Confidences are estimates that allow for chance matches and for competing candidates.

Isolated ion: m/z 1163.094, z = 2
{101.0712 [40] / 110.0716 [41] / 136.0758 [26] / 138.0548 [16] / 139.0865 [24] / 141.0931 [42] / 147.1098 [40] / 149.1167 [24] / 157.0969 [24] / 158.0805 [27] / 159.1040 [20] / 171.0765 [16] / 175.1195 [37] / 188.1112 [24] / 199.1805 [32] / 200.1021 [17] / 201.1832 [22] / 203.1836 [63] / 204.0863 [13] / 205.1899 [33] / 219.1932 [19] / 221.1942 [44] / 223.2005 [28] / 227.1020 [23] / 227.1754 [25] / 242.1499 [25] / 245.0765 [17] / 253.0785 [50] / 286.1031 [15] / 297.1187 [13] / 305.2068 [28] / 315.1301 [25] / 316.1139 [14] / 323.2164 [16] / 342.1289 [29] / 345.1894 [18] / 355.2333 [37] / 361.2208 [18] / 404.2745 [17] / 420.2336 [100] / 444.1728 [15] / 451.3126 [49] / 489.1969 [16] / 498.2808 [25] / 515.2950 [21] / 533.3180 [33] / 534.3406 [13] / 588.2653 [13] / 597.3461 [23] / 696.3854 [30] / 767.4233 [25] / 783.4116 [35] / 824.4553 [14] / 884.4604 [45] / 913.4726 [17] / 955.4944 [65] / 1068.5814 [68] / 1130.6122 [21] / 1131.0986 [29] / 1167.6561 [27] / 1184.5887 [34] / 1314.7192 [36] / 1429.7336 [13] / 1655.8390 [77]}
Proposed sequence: ILQADEPEDFVLATGEVHSVR
Confidence: 99%
PTMs: none
Formula: C102H161N27O35
Calculated monoisotopic mass: 2324.1648 Da
Backbone bonds with an ion: 14 of 20
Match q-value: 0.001
Species: Penaeus vannamei
Precursor neutral mass: 2324.173 Da
Order not shown by the fragments: A4-E6, P7-E8, G15-E16, S19-V20
Marked peaks: 1655.84 (y15); 1068.58 (y10); 955.49 (y9); 884.46 (y8); 110.07 (imm(H)); 101.07 (imm(Q)); 355.23 (b3); 175.12 (y1); 1314.72 (y12); 783.41 (y7); 199.18 (a2); 342.13 (int DEP); 1167.66 (y11); 227.18 (b2); 498.28 (y4); 315.13 (int QAD); 597.35 (y5); 361.22 (y3); 489.20 (int PEDF); 444.17 (int QADE); 316.11 (int ADE); 588.27 (int PEDFV); 1429.73 (y13)

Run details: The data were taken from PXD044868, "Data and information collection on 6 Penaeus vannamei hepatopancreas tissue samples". This sample is of Penaeus vannamei origin. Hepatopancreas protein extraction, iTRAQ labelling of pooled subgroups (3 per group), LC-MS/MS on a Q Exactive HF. The sample: material: hepatopancreas; treatment: white spot syndrome virus infection; time: 12 h post infection. Proteolysis was carried out with trypsin. Analysis was carried out on Q Exactive HF.